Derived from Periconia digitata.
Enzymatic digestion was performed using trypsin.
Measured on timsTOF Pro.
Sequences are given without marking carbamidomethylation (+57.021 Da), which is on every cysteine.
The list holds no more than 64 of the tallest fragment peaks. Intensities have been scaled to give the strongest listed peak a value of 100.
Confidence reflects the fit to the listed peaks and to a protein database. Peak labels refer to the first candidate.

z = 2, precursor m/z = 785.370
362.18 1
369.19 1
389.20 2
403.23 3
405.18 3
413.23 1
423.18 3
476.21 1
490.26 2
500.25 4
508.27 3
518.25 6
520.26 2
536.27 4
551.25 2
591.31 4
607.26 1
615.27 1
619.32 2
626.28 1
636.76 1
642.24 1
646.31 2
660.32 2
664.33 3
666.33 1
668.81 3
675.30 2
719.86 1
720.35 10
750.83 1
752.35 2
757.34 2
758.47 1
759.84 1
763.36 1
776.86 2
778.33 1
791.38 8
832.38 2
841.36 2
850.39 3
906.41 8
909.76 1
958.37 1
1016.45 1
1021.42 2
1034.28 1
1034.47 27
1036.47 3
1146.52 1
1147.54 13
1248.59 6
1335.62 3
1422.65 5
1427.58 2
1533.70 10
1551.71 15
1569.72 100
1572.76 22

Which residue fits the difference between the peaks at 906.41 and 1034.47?
The observed gap, 128.06, agrees with the residue mass of glutamine (Q), 128.06.

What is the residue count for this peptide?
14 amino acid residues.

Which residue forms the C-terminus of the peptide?
Arginine, symbol R.

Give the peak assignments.
- 403.23: y3+ +EVR
- 591.31: y5+ +ST
- 720.35: y6+ +E
- 791.38: y7+ +A
- 906.41: y8+ +D
- 1034.47: y9+ +Q
- 1147.54: y10+ +I
- 1248.59: y11+ +T
- 1335.62: y12+ +S
- 1422.65: y13+ +S
- 423.18: b4+
- 536.27: b5+ +I
- 664.33: b6+ +Q
- 850.39: b8+ +DA
- 1016.45: y9-H2O+
- 405.18: b4-H2O+
- 518.25: b5-H2O+
- 646.31: b6-H2O+
- 832.38: b8-H2O+
- 508.27: a5+
- 776.86: p-NH3++
- 1569.72: p+
- 389.20: internal-SSTI

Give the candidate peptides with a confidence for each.
FSSTIQDAESTEVR (prob. 0.99)

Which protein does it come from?
Importin N-terminal domain-containing protein (PDIGIT_LOCUS5063, A0A9W4XKM9), residues 166 to 179.

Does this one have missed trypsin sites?
No, none.

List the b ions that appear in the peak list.
b4, b5, b6 and b8.